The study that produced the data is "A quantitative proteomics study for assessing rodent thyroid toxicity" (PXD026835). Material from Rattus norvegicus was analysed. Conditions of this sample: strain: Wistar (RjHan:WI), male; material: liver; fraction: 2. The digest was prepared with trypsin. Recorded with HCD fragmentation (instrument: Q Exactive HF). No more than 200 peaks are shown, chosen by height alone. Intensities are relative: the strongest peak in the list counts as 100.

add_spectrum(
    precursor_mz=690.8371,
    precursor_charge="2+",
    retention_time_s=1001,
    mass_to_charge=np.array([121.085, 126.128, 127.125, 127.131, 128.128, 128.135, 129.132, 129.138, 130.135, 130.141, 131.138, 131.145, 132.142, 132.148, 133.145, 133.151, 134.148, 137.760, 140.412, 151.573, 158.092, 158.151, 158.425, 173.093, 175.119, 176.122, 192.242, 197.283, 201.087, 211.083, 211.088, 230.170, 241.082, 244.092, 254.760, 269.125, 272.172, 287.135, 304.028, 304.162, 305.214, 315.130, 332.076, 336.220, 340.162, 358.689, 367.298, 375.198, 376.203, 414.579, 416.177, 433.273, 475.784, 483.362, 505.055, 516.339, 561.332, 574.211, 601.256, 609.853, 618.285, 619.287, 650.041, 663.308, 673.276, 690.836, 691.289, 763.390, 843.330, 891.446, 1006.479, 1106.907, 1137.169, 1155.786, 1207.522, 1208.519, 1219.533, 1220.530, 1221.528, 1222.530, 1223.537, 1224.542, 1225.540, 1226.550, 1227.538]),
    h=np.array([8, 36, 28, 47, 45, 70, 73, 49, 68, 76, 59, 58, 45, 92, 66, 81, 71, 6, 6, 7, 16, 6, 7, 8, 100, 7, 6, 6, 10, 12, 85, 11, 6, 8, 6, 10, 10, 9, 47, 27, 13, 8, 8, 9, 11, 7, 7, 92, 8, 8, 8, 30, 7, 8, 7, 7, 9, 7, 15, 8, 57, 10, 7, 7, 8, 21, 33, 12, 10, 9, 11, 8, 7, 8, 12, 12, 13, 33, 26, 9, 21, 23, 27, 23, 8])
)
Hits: {"[+304.2071]-QQSDQDAER": 0.99}
Mods: a TMTpro tag on the N-terminus | Formula: C48[13C]7H90N16[15N]2O23 | Theoretical neutral mass: 1379.6602 Da | Explained intensity: 70% | Bonds covered: 7 of 8 | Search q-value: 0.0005 | Protein match: Plectin (Plec, P30427) | Taxon: Rattus norvegicus
Explained peaks: tag reporter = 126.128 | tag reporter = 127.125 | tag reporter = 127.131 | tag reporter = 128.128 | tag reporter = 128.135 | tag reporter = 129.132 | tag reporter = 129.138 | tag reporter = 130.135 | tag reporter = 130.141 | tag reporter = 131.138 | tag reporter = 131.145 | tag reporter = 132.142 | tag reporter = 132.148 | tag reporter = 133.145 | tag reporter = 133.151 | tag reporter = 134.148 | y1-NH3 = 158.092 | internal-AE-CO = 173.093 | y1 = 175.119 | y1 isotope = 176.122 | internal-AE = 201.087 | internal-DQ = 244.092 | y2-NH3 = 287.135 | y2 = 304.162 | tag ion = 305.214 | internal-QDA = 315.130 | y3 = 375.198 | y3 isotope = 376.203 | b1 = 433.273 | b2 = 561.332 | y5-NH3 = 601.256 | y5 = 618.285 | y5 isotope = 619.287 | parent 2+ = 690.836 | b4 = 763.390 | b5 = 891.446 | b6 = 1006.479